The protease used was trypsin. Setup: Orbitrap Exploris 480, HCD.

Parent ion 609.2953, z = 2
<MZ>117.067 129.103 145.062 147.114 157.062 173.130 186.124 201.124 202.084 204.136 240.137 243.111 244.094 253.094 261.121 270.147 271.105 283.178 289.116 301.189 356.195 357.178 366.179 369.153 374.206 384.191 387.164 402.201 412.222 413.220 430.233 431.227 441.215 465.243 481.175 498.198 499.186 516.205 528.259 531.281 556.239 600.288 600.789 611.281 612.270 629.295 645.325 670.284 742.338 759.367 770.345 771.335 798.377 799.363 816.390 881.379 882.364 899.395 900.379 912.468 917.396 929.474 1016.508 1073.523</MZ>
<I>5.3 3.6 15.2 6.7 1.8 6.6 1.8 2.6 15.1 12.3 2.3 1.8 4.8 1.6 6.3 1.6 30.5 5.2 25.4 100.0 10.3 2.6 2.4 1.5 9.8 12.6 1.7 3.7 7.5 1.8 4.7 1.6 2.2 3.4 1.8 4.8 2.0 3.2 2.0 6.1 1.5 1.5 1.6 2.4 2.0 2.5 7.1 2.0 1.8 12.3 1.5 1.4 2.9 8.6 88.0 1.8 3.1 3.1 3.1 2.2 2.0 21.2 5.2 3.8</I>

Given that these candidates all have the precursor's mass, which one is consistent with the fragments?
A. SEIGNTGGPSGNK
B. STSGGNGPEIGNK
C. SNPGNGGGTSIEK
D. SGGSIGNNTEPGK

D, peptide SGGSIGNNTEPGK. Totals of matched b and y ions: 1 for A, 1 for B, 3 for C and 17 for D.

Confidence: 99%
Fragment assignments:
- y1, 147.114
- y2, 204.136
- y3, 301.189
- y4, 430.233
- y5, 531.281
- y6, 645.325
- y7, 759.367
- y8, 816.390
- y9, 929.474
- y9^2, 465.243
- y10, 1016.508
- y11, 1073.523
- b2, 145.062
- b3, 202.084
- b4, 289.116
- b5, 402.201
- b10, 917.396
- y1-H2O, 129.103
- y2-H2O, 186.124
- y3-H2O, 283.178
- y4-H2O, 412.222
- y7-NH3, 742.338
- y8-H2O, 798.377
- y8-NH3, 799.363
- y11-H2O^2, 528.259
- b4-H2O, 271.105
- b5-H2O, 384.191
- b6-H2O, 441.215
- b7-NH3, 556.239
- b8-NH3, 670.284
- b9-H2O, 770.345
- b9-NH3, 771.335
- b10-H2O, 899.395
- b10-NH3, 900.379
- a2, 117.067
- a4, 261.121
- a5, 374.206
- precursor-H2O^2, 600.288
- int. SI-CO, 173.130
- int. SI, 201.124
- int. GNNT, 387.164
- precursor-H2O^2 13C, 600.789